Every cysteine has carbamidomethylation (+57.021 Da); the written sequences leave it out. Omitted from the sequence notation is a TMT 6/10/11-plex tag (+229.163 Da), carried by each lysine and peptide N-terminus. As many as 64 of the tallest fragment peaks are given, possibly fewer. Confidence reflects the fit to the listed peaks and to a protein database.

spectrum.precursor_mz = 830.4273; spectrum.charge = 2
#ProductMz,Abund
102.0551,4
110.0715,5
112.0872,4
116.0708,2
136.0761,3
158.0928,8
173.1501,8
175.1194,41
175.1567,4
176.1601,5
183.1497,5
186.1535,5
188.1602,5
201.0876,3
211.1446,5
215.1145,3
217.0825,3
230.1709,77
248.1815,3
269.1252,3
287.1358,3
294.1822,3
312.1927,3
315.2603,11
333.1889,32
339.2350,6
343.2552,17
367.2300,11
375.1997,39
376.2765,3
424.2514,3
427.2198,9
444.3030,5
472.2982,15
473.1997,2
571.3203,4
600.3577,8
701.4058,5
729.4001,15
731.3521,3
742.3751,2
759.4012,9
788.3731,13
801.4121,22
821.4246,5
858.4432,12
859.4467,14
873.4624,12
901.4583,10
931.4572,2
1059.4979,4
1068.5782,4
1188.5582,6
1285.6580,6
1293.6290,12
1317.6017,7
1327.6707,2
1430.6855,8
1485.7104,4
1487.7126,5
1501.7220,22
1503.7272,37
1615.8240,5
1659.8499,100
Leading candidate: HGFCGIPITDTGR [50%]; or LEQEEPLTDAER isolated at M+1 [50%]
Fragment matches under the best match:
175.1194,y_1
333.1889,y_3
759.4012,y_7
1293.6290,y_12
367.2300,b_1
424.2514,b_2
571.3203,b_3
731.3521,b_4
788.3731,b_5
901.4583,b_6
1327.6707,b_10
158.0928,y_1-NH3
215.1145,y_2-NH3
742.3751,y_7-NH3
339.2350,a_1
873.4624,a_6
821.4246,precursor-H2O(2+)
1659.8499,precursor
294.1822,int(PIT-H2O)
312.1927,int(PIT)
427.2198,int(PITD)
110.0715,imm(H)
112.0872,imm(R-NH3)
230.1709,tag ion

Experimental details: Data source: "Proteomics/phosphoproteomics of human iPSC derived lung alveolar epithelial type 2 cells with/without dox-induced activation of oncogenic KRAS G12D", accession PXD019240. Sample: Homo sapiens. Experimental condition: strain: iPSC line with NKX2-1 GFP and SFTPC tdTomato reporters; material: iPSC-derived alveolar epithelial type 2 cells; genotype: doxycycline-inducible KRAS G12D in AAVS1; extract: whole proteome; tmt mix: doxycycline vs vehicle. Proteins were cut into peptides with trypsin. MS/MS acquired on Q Exactive HF-X. Fragment peaks have been charge-reduced to 1+ wherever their charge could be determined.